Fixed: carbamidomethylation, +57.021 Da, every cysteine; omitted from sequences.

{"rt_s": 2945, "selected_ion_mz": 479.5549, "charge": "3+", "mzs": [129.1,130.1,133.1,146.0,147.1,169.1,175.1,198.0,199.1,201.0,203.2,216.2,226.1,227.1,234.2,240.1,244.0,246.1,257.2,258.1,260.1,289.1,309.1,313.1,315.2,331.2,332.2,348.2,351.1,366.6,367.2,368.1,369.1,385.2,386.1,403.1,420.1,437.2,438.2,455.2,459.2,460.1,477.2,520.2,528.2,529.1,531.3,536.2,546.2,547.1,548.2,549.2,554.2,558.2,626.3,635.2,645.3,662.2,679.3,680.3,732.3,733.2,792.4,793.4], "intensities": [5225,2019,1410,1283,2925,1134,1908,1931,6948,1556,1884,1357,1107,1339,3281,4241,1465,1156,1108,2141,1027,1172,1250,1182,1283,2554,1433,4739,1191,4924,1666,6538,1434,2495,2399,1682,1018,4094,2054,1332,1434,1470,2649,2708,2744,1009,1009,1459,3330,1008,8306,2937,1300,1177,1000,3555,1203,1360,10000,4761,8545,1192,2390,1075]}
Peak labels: 147.1: y1, 234.2: y2, 348.2: y3, 477.2: y4, 548.2: y5, 679.3: y6, 792.4: y7, 258.1: b2, 546.2: b4, 645.3: b5, 129.1: y1-H2O, 216.2: y2-H2O, 459.2: y4-H2O, 531.3: y5-NH3, 240.1: b2-H2O, 368.1: b3-H2O, 528.2: b4-H2O, 331.2: y3-NH3 or y6-H2O++, 529.1: b4-H2O isotope, 547.1: b4 isotope, 549.2: y5 isotope, 680.3: y6 isotope, 793.4: y7 isotope
Interpretation: EQQCVIMAENSK 99%
Modifications: only the fixed ones | Error: -0.5 ppm | Intensity explained: 48% | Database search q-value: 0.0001 | Source protein: Plasminogen (Plg, P20918) | Species: Mus musculus

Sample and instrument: This one is from Mus musculus. Protein digestion was performed with trypsin. The fragment scans are low resolution (about ±0.5 m/z).